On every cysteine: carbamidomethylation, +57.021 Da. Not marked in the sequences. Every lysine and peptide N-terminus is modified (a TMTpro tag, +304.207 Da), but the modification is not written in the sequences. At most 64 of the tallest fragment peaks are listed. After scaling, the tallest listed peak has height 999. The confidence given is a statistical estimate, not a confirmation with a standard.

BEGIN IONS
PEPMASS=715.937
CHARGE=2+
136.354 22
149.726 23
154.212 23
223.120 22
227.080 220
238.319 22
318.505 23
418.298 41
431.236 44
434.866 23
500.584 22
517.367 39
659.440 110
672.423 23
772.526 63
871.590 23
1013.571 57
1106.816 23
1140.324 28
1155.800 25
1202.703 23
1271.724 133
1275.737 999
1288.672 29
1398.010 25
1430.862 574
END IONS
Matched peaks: y4+ (431.236), y10+ (1013.571), b1+ +L (418.298), b2+ +V (517.367), b4+ +AA (659.440), b5+ +L (772.526), b6+ +V (871.590), prec+ (1430.862)
What it could be:
* LVAALVEQAGR, highly likely, 90%
Calculated monoisotopic mass: 1429.8578 Da
Bond coverage: 6 of 10
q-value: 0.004
Precursor neutral mass: 1429.859 Da

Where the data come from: The enzyme used for digestion was trypsin. The spectra were recorded on Orbitrap Exploris 480. Peaks come from MaxQuant's processed lists, in which most multiply charged fragments are given as 1+.